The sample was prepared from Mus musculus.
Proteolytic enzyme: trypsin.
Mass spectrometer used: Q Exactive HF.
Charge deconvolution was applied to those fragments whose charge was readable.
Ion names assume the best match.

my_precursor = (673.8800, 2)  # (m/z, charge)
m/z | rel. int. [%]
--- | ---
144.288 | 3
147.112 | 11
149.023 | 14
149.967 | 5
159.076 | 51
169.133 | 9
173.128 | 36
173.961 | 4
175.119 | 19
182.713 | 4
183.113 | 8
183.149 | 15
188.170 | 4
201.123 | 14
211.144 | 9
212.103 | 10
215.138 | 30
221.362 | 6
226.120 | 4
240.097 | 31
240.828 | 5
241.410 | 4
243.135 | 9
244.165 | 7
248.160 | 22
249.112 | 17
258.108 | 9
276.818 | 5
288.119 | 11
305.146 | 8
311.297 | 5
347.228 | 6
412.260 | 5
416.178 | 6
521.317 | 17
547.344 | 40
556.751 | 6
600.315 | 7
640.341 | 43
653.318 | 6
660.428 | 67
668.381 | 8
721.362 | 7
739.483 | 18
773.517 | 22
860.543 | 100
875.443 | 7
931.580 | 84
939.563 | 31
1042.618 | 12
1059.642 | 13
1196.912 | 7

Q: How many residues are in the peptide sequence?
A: Number of residues: 13.

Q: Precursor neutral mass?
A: It comes to 1345.745 Da, via (m/z − 1.00728) × 2.

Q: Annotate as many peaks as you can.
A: 147.11 -> y1; 159.08 -> b2; 173.13 -> internal-SI-CO; 183.11 -> internal-SI-H2O; 201.12 -> internal-SI; 240.10 -> internal-EQ-H2O; 248.16 -> y2; 258.11 -> internal-EQ; 288.12 -> b3; 347.23 -> y3; 416.18 -> b4; 521.32 -> y10-H2O++; 547.34 -> y5; 660.43 -> y6; 773.52 -> y7; 860.54 -> y8; 931.58 -> y9; 1042.62 -> y10-NH3; 1059.64 -> y10

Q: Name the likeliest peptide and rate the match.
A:
1) SAEQASILSLVTK, probability 0.99

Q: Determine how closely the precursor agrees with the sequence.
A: theoretical_mz=673.8799; error=+0.1 ppm.